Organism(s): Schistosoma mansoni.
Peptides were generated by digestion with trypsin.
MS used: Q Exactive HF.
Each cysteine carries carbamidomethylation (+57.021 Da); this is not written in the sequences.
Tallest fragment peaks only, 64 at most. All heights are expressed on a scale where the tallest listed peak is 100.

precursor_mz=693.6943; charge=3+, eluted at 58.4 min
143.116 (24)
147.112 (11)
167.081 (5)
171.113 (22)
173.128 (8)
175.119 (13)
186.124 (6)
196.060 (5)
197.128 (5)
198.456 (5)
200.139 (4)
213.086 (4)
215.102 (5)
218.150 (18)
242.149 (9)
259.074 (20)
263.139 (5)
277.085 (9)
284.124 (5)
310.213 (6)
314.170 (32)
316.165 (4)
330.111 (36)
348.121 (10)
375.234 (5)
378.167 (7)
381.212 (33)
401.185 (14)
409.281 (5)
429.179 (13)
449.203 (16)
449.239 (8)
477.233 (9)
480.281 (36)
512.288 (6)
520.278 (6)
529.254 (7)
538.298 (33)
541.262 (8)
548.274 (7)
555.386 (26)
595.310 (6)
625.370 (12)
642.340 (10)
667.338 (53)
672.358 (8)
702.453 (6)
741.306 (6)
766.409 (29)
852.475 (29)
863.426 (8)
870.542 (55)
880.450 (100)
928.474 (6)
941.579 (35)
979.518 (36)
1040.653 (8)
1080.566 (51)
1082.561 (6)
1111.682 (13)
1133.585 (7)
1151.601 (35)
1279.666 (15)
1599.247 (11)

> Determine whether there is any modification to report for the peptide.
None to report.

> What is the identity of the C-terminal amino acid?
Arginine (R)

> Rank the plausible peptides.
VAADTTLQQATVNVEYISR (99%)

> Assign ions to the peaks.
175.119 [y1], 375.234 [y3], 538.298 [y4], 667.338 [y5], 766.409 [y6], 880.450 [y7], 979.518 [y8], 1080.566 [y9], 1151.601 [y10], 1279.666 [y11], 171.113 [b2], 242.149 [b3], 672.358 [b7], 928.474 [b9], 863.426 [y7-NH3], 1133.585 [y10-H2O], 541.262 [b6-H2O], 143.116 [a2]

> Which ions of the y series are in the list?
y1, y3, y4, y5, y6, y7, y8, y9, y10 and y11.

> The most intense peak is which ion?
mz=880.450; ion=y7; description=the last 7 residues (NVEYISR), charge 1+

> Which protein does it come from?
Guanine nucleotide-binding protein subunit beta (G4VA12), residues 24 to 42.